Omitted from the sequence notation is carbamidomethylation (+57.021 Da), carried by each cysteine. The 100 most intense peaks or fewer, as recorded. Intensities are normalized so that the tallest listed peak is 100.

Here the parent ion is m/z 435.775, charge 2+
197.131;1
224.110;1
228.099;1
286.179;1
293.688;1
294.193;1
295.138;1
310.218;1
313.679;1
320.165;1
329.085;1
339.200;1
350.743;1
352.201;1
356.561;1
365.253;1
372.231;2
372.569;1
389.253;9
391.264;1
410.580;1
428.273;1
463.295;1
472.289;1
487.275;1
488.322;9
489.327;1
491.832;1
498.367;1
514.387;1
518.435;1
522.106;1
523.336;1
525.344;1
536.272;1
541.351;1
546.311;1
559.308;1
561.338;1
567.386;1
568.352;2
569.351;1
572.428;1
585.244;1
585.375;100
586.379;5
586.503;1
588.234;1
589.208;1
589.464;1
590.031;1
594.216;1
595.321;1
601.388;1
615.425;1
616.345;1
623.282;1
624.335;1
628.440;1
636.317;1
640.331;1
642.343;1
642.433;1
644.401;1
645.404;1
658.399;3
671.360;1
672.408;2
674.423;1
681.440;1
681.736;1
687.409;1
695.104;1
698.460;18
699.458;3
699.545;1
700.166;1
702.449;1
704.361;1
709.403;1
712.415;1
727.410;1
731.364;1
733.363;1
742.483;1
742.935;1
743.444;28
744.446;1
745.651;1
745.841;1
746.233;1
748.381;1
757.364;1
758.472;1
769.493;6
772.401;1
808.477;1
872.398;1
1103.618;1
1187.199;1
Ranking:
  TALPVLTR 99%
Modified residues: none; Molecular formula: C39H71N11O11; Calculated monoisotopic mass: 869.5335 Da; Backbone bonds with an ion: 5 of 7; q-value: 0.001; Observed mass: 869.535 Da; Residues the ladder does not order: L6-R8
Peaks accounted for: [(389.253, "y3"), (488.322, "y4"), (585.375, "y5"), (698.460, "y6"), (769.493, "y7"), (286.179, "b3"), (568.352, "y5-NH3"), (681.440, "y6-NH3"), (197.131, "internal-PV"), (489.327, "y4 13C"), (569.351, "y5-NH3 13C"), (586.379, "y5 13C"), (699.458, "y6 13C")]

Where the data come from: The origin of the sample is Phytophthora nicotianae. Experimental condition: material: zoospore flagella membrane fraction; time: zoospore stage; medium: V8 liquid medium, then 2% water agar for 7 days, zoospores released in water; extract: membrane-enriched (Mem-PER), SDS-PAGE gel band in-gel tryptic digest. The proteins had been digested by trypsin. The mass spectrometer was timsTOF Pro.